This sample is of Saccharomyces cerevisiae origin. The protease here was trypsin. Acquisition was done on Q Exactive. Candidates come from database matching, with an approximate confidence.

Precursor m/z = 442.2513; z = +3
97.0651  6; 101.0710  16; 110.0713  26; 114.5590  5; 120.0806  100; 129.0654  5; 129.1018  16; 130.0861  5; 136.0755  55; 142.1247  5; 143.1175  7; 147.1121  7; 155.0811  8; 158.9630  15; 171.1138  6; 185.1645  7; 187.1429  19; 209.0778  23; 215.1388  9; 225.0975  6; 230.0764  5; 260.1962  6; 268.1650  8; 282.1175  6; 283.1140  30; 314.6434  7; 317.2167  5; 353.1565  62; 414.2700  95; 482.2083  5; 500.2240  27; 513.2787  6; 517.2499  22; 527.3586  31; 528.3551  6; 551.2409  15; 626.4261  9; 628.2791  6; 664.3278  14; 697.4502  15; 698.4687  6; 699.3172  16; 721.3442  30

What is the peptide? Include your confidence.
HSGAFQAVLPGLK (99%)

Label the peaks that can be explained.
120.0806: Imm-F; 414.2700: y4; 353.1565: b4; 527.3586: y5; 500.2240: b5; 110.0713: Imm-H; 129.1018: y1-H2O; 101.0710: Imm-Q; 699.3172: b7; 697.4502: y7; 626.4261: y6; 268.1650: internal LPG; 155.0811: internal PG; 147.1121: y1; 314.6434: b6²⁺; 143.1175: internal AV-CO; 628.2791: b6; 225.0975: b2; 282.1175: b3; 260.1962: y2; 171.1138: internal AV; 482.2083: b5-H2O; 317.2167: y3; 129.0654: internal GA; 130.0861: y1-NH3

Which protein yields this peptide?
tRNA (32-2'-O)-methyltransferase regulator TRM732 (TRM732, Q03496), residues 702 to 714.

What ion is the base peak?
The peak at m/z 120.0806 comes from Imm-F, that is, the immonium ion of phenylalanine.